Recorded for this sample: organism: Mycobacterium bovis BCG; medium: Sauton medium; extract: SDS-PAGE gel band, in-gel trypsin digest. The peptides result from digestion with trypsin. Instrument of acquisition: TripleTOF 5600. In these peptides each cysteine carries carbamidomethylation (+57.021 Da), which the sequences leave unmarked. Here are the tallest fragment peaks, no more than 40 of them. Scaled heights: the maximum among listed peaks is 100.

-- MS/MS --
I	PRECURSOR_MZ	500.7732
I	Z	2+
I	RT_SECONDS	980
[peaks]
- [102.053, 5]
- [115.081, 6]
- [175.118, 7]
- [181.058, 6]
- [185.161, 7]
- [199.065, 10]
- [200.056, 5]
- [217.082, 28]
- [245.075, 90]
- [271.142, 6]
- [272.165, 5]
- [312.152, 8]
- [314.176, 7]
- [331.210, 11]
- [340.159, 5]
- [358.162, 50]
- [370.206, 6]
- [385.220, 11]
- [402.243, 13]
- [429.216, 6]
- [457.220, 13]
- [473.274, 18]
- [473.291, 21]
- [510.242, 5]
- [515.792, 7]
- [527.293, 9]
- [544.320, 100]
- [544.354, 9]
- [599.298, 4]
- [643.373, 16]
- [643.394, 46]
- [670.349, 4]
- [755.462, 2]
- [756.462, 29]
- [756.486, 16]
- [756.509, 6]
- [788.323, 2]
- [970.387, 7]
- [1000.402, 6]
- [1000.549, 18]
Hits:
- DELVAAAGVR (prob. 0.99)
Elemental formula: C42H73N13O15 | Mass error: -3.1 ppm | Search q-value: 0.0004
Peaks accounted for: 544.320 [y6], 245.075 [b2], 358.162 [b3], 643.394 [y7], 756.462 [y8], 217.082 [a2], 473.291 [y5], 457.220 [b4], 402.243 [y4], 331.210 [y3], 385.220 [y4-17], 527.293 [y6-17], 175.118 [y1], 599.298 [b6], 670.349 [b7]